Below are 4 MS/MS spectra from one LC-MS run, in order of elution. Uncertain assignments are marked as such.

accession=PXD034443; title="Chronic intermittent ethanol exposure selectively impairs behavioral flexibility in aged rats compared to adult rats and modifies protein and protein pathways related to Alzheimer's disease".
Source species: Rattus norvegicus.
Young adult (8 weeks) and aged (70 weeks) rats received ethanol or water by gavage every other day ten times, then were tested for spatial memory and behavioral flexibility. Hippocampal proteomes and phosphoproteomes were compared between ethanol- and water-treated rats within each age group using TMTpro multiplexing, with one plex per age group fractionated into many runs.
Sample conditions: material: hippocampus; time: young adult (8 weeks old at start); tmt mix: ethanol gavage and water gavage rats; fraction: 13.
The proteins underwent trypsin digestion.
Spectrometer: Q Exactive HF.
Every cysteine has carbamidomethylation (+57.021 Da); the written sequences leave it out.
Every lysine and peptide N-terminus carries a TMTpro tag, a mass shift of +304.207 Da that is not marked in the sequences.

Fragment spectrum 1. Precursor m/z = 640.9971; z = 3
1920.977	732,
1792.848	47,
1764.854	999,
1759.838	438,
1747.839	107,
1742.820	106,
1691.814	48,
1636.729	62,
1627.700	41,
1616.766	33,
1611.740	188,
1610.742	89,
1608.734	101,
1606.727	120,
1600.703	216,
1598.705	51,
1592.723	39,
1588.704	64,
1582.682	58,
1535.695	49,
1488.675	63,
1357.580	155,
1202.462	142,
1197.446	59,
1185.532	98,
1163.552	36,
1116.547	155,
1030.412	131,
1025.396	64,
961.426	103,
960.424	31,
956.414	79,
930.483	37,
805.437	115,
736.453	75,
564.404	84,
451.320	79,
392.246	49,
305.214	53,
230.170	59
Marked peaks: precursor (1920.977) | b11 (1357.580) | y8 (1116.547) | b5 (805.437) | b9 (1185.532) | y2 (564.404) | y1 (451.320) | y4 (736.453) | intact tag (305.214) | b1 (392.246)
Proposed peptide: SIQGDGEGDGDLK with a sodium ion in place of a proton (+21.982 Da) (unlocalised) (confidence 0.40)

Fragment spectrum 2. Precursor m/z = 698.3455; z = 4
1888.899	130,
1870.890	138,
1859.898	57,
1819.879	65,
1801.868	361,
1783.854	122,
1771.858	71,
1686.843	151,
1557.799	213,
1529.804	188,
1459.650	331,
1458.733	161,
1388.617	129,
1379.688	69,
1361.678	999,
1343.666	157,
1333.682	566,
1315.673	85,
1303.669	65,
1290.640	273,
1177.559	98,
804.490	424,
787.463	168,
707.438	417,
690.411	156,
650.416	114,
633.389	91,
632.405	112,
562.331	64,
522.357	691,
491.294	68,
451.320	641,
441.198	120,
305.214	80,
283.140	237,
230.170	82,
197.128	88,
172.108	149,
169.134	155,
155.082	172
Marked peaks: b10-H3PO4 (1361.678) | y2 (522.357) | y1 (451.320) | y5 (804.490) | y4 (707.438) | b14-H3PO4 (1801.868) | b10 (1459.650) | b9-H3PO4 (1290.640) | int(PGQ) (283.140) | b12-H3PO4 (1557.799) | int(PG) (155.082) | y5-NH3 (787.463) | b11-H3PO4 (1458.733) | y4-NH3 (690.411) | int(PV-CO) (169.134) | b13-H3PO4 (1686.843) | b15-H3PO4 (1888.899) | b9 (1388.617) | int(PVED) (441.198) | y3 (650.416) | y3-H2O (632.405) | y3-NH3 (633.389) | int(PV) (197.128) | intact tag (305.214) | b1 (491.294) | b2 (562.331)
Proposed peptide: WAS[+79.9663]SREETGAPVEDSPGQAK (confidence 0.50); alternatively WASS[+79.9663]REETGAPVEDSPGQAK (confidence 0.35); alternatively WASSREET[+79.9663]GAPVEDSPGQAK (confidence 0.05)

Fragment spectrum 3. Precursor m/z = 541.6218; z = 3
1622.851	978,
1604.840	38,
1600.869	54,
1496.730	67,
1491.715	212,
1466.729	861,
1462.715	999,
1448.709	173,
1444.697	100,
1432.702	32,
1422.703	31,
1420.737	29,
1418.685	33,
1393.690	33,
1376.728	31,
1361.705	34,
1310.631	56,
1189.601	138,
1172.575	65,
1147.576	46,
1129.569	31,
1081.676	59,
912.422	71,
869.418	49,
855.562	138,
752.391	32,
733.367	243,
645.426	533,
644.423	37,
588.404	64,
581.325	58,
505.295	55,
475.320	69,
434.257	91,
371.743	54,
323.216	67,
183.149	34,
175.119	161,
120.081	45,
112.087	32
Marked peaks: no assignments
Proposed peptide: unidentified

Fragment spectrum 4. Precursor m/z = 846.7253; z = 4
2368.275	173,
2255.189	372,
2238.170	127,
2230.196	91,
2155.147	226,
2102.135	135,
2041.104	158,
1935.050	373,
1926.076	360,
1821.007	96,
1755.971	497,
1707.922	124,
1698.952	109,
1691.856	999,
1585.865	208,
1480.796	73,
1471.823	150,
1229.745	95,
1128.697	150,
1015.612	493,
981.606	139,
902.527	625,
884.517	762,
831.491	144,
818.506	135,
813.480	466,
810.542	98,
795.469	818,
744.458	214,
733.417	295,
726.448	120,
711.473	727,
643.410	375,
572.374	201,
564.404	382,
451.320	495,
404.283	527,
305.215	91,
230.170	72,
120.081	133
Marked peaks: b7-H2O (884.517) | y3 (711.473) | b7 (902.527) | b1 (404.283) | y1 (451.320) | b8 (1015.612) | b6-H2O (813.480) | y2 (564.404) | b4 (643.410) | b17 (1935.050) | y18 (2155.147) | b5 (744.458) | b3 (572.374) | y17 (2041.104) | b9 (1128.697) | b6 (831.491) | y6 (981.606) | F immonium (120.081) | y19-H2O (2238.170) | b15 (1707.922) | b5-H2O (726.448) | y4 (810.542) | b16 (1821.007) | b10 (1229.745) | intact tag (305.215) | b12 (1480.796)
Proposed peptide: VPAATSAIITNDGIGINPAQTAGNVFLK with a sodium ion in place of a proton (+21.982 Da); the site is not settled (confidence 0.90)